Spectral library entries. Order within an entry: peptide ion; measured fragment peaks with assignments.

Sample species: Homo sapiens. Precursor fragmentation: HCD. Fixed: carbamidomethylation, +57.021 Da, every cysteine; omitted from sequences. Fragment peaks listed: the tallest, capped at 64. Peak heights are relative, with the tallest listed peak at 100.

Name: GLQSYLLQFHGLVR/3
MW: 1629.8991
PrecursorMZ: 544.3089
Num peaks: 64
110.071 36 Imm-H
120.081 43 Imm-F
129.102 11
130.065 19
132.081 29
136.075 49 Imm-Y
143.118 100 a2
144.081 5
157.133 11
159.091 55
170.060 41
171.112 28 b2
175.118 26 y1
187.086 17
198.087 7
199.180 10 int(LL-CO)
200.143 13
216.114 10
223.107 20 int(SY-CO)
227.153 7
227.175 5 int(LL)
233.165 5
242.149 11 int(LQ)
244.107 9
244.164 6
249.159 15 int(YL-CO)
251.102 29 int(SY)
251.149 5
255.148 30
272.175 34
277.154 9 int(YL)
283.143 8
287.097 13
291.178 11 y5²⁺
299.171 6 b3
364.187 14 int(SYL)
364.713 8 y6²⁺
380.168 11
384.229 13
404.224 14
419.736 11
420.231 18 y7-NH3²⁺
428.742 5 y7²⁺
444.291 28 y4
475.219 8
481.600 15
485.284 24 y8²⁺
517.310 25
541.825 16 y9²⁺
581.351 30 y5
623.356 6 y10²⁺
630.391 28
665.350 20
666.870 10 y11²⁺
713.385 5
721.892 12 y12-H2O²⁺
722.390 14 y12-NH3²⁺
728.419 39 y6
767.451 31
856.476 37 y7
880.534 12
902.496 7
969.560 26 y8
1082.642 9 y9
Est. probability: 0.99

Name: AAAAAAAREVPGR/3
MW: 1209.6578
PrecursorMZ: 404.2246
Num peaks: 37
110.073 5
112.663 4
115.088 90 a2
115.292 4
120.082 7
129.103 38
143.083 100 b2
169.099 12
174.141 5
175.120 34 y1
190.093 7
214.120 64 b3
214.297 6
238.854 6
240.138 8
257.162 9
271.300 7
284.010 12
285.159 31 b4
313.026 29
340.443 8
353.268 8
374.094 12
399.214 14
428.236 30 y8²⁺
463.755 41 y9²⁺
499.273 32 y10²⁺
534.794 79 y11²⁺
570.308 30 y12²⁺
570.818 16
582.244 9
585.291 78
589.340 11
713.390 39 y6
784.427 43 y7
855.469 18 y8
926.504 14 y9
Est. probability: 0.90

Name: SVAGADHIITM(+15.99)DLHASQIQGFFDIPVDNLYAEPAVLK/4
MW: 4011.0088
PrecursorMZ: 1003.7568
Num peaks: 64
110.071 9 Imm-H
120.081 61 Imm-F
129.102 13 y1-H2O
130.086 8 y1-NH3
136.075 6 Imm-Y
141.102 6
147.112 14 y1
159.112 14 a2
169.097 19 b2-H2O
169.133 33 int(PV-CO)
177.102 15 int(GF-CO)
197.128 18 int(PV)
205.096 7 int(GF)
230.076 9 int(DN)
260.196 32 y2
263.102 10 int(FD)
268.165 27 int(PAV)
312.154 33 int(PVD)
343.160 7 int(DNL)
353.253 8
359.264 11 y3
381.178 7
381.249 10 int(PAVL)
409.170 11
426.197 29 int(PVDN)
467.189 6 int(GFFD)
494.260 7
511.287 13
522.255 11
527.354 100 y5
539.281 37 int(PVDNL)
577.239 8
595.249 9
631.307 8
638.285 12 b7
638.386 13 y6-H2O
656.396 21 y6
685.317 6
688.005 7 b20³⁺
706.382 6 y13-NH3²⁺
714.888 23 y13²⁺
723.374 6 a8
727.433 46 y7
739.356 9 b14²⁺
751.371 20 b8
774.873 7 b15²⁺
864.454 14 b9
873.413 17 b17-H2O²⁺
882.421 23 b17²⁺
890.495 62 y8
938.961 23 b18²⁺
971.494 8
1022.991 7 b20-NH3²⁺
1031.505 31 b20²⁺
1091.036 7
1105.035 12 b21²⁺
1117.619 7 y10
1204.089 8
1227.570 15 b12
1232.649 14 y11
1236.090 26 b23²⁺
1292.629 9 b24²⁺
1340.651 8 b13
1428.770 29 y13
Est. probability: 0.99

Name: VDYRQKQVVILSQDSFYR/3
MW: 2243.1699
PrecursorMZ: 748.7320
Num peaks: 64
172.071 15
175.119 16 y1
185.165 6
195.112 12
201.123 6
223.107 12
227.175 7
229.154 12
240.134 47
268.129 100
271.139 18
285.155 20
292.129 30
300.155 12
301.186 7
345.223 27
356.191 22
358.209 19
367.197 95
370.207 17
405.214 26
406.215 46
447.256 16
480.280 42
483.292 6
485.246 7 y3
503.802 19
505.242 6
519.299 13
539.319 13
542.292 11
546.254 11
560.525 20
572.281 29 y4
596.832 30
606.292 23
632.353 14
675.396 6
687.310 19 y5
705.364 32
712.398 21
730.371 24
733.353 6
776.395 56
780.424 24
801.400 6
811.463 6
815.369 24 y6
875.465 23
888.449 19
893.507 67
902.398 100 y7
946.508 6
1006.595 6
1007.604 12
1015.484 94 y8
1021.529 11
1035.516 15
1061.526 12
1097.515 11
1128.570 85 y9
1196.716 11
1227.637 29 y10
1263.704 11
Est. probability: 0.99